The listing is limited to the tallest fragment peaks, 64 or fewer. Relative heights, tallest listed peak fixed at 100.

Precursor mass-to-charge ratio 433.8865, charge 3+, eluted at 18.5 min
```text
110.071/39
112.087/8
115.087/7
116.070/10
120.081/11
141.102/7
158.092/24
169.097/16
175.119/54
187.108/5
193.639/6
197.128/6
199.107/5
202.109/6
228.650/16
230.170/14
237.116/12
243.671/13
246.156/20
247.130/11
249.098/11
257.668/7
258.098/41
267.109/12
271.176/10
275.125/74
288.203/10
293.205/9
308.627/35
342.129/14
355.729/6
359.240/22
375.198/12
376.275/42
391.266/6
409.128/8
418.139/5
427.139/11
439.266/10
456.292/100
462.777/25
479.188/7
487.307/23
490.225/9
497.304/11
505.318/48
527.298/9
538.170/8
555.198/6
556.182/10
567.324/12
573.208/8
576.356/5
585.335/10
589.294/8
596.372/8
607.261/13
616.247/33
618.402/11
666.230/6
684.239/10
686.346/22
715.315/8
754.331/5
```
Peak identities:
ion	m/z
y1	175.119
y2	288.203
y3	359.240
y4	456.292
y4^2	228.650
y5	585.335
b2	275.125
b5	616.247
b5^2	308.627
b6	715.315
y1-NH3	158.092
y2-NH3	271.176
y4-NH3	439.266
y5-H2O	567.324
a2	247.130
internal-PA-CO	141.102
internal-PA	169.097
internal-PED	342.129
internal-HPED	479.188
immonium H	110.071
immonium R-NH3	112.087
Interpretation: HHPEDVEPALR
Probability: 99%
Modified residues: none
Chemical formula: C56H86N18O18
Intensity explained: 49%
Bond coverage: 7 of 10
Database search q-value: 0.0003
Stretches of unproven order: P3-D5

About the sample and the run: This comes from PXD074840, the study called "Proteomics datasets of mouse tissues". This sample is of Mus musculus origin. Tissue lysis in RIPA, acetone precipitation, trypsin digestion, TMT11plex labelling, ZIC-HILIC glycopeptide enrichment; Vanquish Neo nanoLC, Orbitrap Exploris 240, DDA stepped HCD. Digest: trypsin. Instrument: Orbitrap Exploris 240; fragmentation: HCD.